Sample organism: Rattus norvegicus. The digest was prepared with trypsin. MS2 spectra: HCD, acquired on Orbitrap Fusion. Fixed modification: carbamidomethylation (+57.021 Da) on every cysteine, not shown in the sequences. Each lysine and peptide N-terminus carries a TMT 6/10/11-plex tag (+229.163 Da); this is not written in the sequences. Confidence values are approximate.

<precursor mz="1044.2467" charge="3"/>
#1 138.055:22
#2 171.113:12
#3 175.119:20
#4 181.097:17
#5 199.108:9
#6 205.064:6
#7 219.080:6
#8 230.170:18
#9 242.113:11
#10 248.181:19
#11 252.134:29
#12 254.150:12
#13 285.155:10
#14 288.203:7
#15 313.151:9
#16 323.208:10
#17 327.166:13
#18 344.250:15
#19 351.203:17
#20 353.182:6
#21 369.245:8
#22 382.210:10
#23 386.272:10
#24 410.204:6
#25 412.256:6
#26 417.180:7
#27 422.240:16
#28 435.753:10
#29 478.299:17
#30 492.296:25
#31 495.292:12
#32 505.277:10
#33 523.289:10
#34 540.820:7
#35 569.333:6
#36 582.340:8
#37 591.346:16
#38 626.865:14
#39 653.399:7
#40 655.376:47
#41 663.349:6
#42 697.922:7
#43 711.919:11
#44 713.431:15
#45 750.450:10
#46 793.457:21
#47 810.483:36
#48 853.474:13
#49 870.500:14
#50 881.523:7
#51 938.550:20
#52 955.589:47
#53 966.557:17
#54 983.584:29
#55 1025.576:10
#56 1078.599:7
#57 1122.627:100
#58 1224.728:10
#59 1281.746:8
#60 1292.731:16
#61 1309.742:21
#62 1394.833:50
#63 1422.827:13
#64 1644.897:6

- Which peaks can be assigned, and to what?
  175.119 [y1]; 288.203 [y2]; 713.431 [y7]; 810.483 [y8]; 881.523 [y9]; 938.550 [y10]; 1025.576 [y11]; 1122.627 [y12]; 1292.731 [y14]; 386.272 [b1]; 870.500 [b7]; 435.753 [b7 2+]; 983.584 [b8]; 492.296 [b8 2+]; 540.820 [b9 2+]; 591.346 [b10 2+]; 626.865 [b11 2+]; 1309.742 [b12]; 655.376 [b12 2+]; 1422.827 [b13]; 711.919 [b13 2+]; 793.457 [y8-NH3]; 853.474 [b7-NH3]; 966.557 [b8-NH3]; 582.340 [b10-H2O 2+]; 955.589 [a8]; 1281.746 [a12]; 1394.833 [a13]; 171.113 [GL internal]; 181.097 [PT-H2O internal]; 199.108 [PT internal]; 205.064 [M[+15.9949]G internal]; 219.080 [AM[+15.9949] internal]; 242.113 [PSG internal]; 252.134 [PPG internal]; 254.150 [PGV internal]; 313.151 [PSGA internal]; 327.166 [PTAG internal]; 351.203 [PPGV internal]; 410.204 [PSGAP internal]; 417.180 [PTAM[+15.9949] internal]; 422.240 [PPGVA internal]; 523.289 [PPGVAT internal]; 230.170 [whole tag]

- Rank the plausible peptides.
  RPASTAGLPTAGLPTAM[+15.9949]GLPSGAPPGVATIR (confidence 99%)